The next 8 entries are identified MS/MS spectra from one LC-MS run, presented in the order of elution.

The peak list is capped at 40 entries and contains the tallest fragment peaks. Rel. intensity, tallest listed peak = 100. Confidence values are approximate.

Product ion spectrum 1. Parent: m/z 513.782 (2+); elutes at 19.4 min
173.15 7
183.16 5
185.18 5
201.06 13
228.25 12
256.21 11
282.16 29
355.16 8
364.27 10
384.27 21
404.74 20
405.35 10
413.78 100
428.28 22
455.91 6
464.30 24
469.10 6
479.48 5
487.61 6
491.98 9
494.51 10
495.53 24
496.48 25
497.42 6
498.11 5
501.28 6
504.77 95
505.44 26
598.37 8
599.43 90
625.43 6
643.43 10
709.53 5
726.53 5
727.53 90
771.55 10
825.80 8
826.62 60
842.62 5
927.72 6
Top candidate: VTVQSQQAR[Label:13C(6)15N(4)]
Est. probability: 99%
Lower-ranked matches: none
Marked peaks: y7++ = 413.78; p-H2O++ = 504.77; y5+ = 599.43; y6+ = 727.53; y7+ = 826.62; b3-H2O+ = 282.16; y8++ = 464.30; b4+ = 428.28; y3+ = 384.27; b2+ = 201.06; y2+ = 256.21; b7+ = 771.55; y6++ = 364.27; b6+ = 643.43; a2+ = 173.15; b6-H2O+ = 625.43; y8+ = 927.72; b2-H2O+ = 183.16; y1+ = 185.18; b8+ = 842.62; y6-H2O+ = 709.53

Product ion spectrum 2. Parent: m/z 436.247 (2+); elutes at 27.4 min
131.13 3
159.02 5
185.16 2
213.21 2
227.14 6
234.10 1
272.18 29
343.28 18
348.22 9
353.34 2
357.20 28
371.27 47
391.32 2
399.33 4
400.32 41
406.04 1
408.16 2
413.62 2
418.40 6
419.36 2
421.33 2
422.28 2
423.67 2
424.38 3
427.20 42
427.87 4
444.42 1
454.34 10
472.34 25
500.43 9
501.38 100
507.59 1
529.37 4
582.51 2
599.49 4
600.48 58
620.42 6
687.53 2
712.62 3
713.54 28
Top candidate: SALVTGASR[Label:13C(6)15N(4)]
Est. probability: 99%
Lower-ranked matches: none
Marked peaks: y5+ = 501.38; y6+ = 600.48; b4+ = 371.27; p-H2O++ = 427.20; y4+ = 400.32; y2+ or b3+ = 272.18; y7+ = 713.54; y7++ = 357.20; b5+ = 472.34; y3+ = 343.28; b5-H2O+ = 454.34; y7-H2O++ = 348.22; b2+ = 159.02; b6+ = 529.37; a2+ = 131.13; b4-H2O+ = 353.34; y1+ = 185.16

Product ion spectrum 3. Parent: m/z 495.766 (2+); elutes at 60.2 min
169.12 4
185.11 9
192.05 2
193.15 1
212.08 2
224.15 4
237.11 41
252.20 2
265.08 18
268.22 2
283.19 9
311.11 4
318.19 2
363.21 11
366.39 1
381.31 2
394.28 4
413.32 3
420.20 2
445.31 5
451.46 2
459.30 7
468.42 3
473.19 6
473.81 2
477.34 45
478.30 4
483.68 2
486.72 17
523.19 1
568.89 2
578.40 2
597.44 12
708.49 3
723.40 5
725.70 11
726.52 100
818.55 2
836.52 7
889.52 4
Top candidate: TYEESLLK[Label:13C(6)15N(2)]
Est. probability: 99%
Lower-ranked matches: none
Marked peaks: y6+ = 726.52; a2+ = 237.11; b2+ = 265.08; p-H2O++ = 486.72; y5+ = 597.44; b7+ = 836.52; b6+ = 723.40; y7++ = 445.31; y7+ = 889.52; b3+ = 394.28; y4+ = 468.42; y6-H2O+ = 708.49; y3+ = 381.31

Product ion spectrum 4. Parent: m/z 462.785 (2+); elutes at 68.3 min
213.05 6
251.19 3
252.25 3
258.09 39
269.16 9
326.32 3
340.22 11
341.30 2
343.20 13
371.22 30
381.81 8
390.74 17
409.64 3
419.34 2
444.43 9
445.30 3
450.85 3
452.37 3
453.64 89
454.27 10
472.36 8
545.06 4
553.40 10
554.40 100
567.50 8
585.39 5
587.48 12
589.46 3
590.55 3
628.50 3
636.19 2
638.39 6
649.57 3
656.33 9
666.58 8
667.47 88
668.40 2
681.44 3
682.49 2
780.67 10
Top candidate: SGLLTIAGGK[Label:13C(6)15N(2)]
Est. probability: 99%
Lower-ranked matches: none
Marked peaks: y6+ = 554.40; p-H2O++ = 453.64; y7+ = 667.47; b3+ = 258.09; b4+ = 371.22; y8++ = 390.74; a4+ = 343.20; y4+ = 340.22; y8+ = 780.67; y3+ = 269.16; b7+ = 656.33; b5+ = 472.36; b6-H2O+ = 567.50; b7-H2O+ = 638.39; b6+ = 585.39; y3-NH3+ = 252.25; y3-H2O+ = 251.19; y9++ = 419.34; y7+ isotope = 668.40

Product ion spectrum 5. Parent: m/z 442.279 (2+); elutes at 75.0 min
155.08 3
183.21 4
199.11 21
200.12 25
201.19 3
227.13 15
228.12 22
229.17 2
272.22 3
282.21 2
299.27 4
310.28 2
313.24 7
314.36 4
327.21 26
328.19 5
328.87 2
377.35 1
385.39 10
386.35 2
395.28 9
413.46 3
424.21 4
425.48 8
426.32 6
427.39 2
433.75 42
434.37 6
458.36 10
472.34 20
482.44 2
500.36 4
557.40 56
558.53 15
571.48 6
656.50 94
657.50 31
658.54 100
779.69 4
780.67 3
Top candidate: NLVVGFVK[Label:13C(6)15N(2)]
Est. probability: 99%
Lower-ranked matches: none
Marked peaks: y6+ = 656.50; y5+ = 557.40; p-H2O++ = 433.75; y6+ isotope = 657.50; b3+ = 327.21; a2+ = 200.12; b2+ = 228.12; y5+ isotope = 558.53; y7++ = 385.39; y4+ = 458.36; b4+ = 426.32; a3+ = 299.27; y1+ = 155.08; b4+ isotope = 427.39; b3-NH3+ = 310.28

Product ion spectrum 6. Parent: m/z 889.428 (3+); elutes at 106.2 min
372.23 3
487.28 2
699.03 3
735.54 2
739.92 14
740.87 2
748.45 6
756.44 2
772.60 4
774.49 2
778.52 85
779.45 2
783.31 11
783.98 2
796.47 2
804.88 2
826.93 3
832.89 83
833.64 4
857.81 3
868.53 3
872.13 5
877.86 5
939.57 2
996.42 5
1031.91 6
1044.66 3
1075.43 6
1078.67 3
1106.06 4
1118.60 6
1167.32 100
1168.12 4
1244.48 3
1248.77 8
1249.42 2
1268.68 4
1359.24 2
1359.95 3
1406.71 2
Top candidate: GIYPSSANYTTDLHSLGQYVQEGR[Label:13C(6)15N(4)]
Est. probability: 90%
Lower-ranked matches: none
Marked peaks: y21++ = 1167.32; y21+++ = 778.52; y22+++ = 832.89; y22++ = 1248.77; y20++ = 1118.60; y12++ = 699.03; y13++ = 756.44

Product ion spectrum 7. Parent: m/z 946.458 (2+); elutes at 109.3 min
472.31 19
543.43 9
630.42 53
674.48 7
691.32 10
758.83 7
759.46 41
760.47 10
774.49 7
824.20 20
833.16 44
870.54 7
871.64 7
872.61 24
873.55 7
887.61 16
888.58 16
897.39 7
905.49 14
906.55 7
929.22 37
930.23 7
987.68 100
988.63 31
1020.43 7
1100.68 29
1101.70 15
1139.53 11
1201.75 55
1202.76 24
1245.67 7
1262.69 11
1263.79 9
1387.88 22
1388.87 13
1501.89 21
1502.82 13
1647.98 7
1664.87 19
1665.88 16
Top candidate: VQYNGETIDLESAWTR[Label:13C(6)15N(4)]
Est. probability: 99%
Lower-ranked matches: none
Marked peaks: y8+ = 987.68; y10+ = 1201.75; y5+ = 630.42; y14++ = 833.16; y6+ = 759.46; y8+ isotope = 988.63; y9+ = 1100.68; y7+ = 872.61; y10+ isotope = 1202.76; y12+ = 1387.88; y13+ = 1501.89; y14-H2O++ = 824.20; y14+ = 1664.87; y3+ = 472.31; y14+ isotope = 1665.88; b8-H2O+ = 887.61; y9+ isotope = 1101.70; b8+ = 905.49; y12+ isotope = 1388.87; y13+ isotope = 1502.82; b11+ = 1262.69; y6+ isotope = 760.47; b6+ = 691.32; b11+ isotope = 1263.79; y4+ = 543.43; b7-H2O+ = 774.49; y7+ isotope = 873.55; b11-NH3+ = 1245.67; b9+ = 1020.43; b8+ isotope = 906.55; y14-NH3+ = 1647.98; b6-NH3+ = 674.48

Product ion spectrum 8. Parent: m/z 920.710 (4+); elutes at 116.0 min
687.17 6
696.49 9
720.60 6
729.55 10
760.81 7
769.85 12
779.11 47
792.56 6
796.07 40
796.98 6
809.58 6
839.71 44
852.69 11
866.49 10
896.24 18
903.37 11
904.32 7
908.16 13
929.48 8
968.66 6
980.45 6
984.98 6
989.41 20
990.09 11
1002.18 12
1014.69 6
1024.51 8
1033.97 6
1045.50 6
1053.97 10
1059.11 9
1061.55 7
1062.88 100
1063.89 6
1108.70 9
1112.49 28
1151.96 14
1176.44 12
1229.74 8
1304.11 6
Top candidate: NIESGHYQPTTTQVFEGLSPENLYQAHQLLEK[Label:13C(6)15N(2)]
Est. probability: 90%
Lower-ranked matches: none
Marked peaks: y18++ = 1062.88; b14++ = 779.11; y14++ = 839.71; y13++ = 796.07; y19++ = 1112.49; y17++ = 989.41; y15++ = 896.24; y30+++ = 1151.96; b16-H2O++ = 908.16; b18++ = 1002.18; y20++ = 1176.44; b15++ = 852.69; b13++ = 729.55; y29+++ = 1108.70; b8+ = 929.48; b19++ = 1045.50

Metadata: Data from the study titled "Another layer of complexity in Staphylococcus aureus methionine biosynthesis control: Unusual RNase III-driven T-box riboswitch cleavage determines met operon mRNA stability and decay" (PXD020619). The origin of the sample is Staphylococcus aureus subsp. aureus str. Newman. The enzyme used for digestion was trypsin. The spectra were recorded with CID fragmentation. Low-resolution MS/MS; allow 0.5 m/z on fragment masses.